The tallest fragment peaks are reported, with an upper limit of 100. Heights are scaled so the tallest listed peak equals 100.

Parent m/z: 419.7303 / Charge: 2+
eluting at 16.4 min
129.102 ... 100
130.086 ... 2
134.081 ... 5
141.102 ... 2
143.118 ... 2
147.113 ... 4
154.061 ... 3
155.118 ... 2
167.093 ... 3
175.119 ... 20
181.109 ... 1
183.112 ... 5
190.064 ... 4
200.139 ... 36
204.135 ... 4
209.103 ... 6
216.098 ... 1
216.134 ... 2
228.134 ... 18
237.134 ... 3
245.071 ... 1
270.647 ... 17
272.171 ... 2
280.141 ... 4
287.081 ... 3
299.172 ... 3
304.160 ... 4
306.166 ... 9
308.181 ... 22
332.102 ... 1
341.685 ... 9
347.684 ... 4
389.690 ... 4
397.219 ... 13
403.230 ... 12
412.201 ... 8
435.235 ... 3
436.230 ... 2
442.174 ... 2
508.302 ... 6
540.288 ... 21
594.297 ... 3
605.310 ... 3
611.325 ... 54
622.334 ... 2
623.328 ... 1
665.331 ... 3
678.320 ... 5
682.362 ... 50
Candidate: [Carbamidomethyl]-LGAHLDR (0.35)
Measured neutral mass: 837.446 Da
Peak assignments: 143.118 (a1); 175.119 (y1); 200.139 (a2); 228.134 (b2); 270.647 (y4++); 299.172 (b3); 306.166 (y5++); 403.230 (y3); 436.230 (b4); 540.288 (y4); 594.297 (y5-NH3); 611.325 (y5)

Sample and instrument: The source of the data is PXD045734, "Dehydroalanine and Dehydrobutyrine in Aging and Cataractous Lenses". Source species: Homo sapiens. Lens regions homogenized and split into water-soluble, urea-soluble and urea-insoluble fractions; reduced, alkylated, trypsin-digested, STAGE-tip cleaned; nanoLC C18 90-min gradient, Q Exactive Plus, data-dependent HCD MS/MS. Sample conditions: material: lens fiber cells; extract: urea-insoluble fraction; lens region: outer nucleus. For digestion, trypsin was used. The experiment used HCD for fragmentation.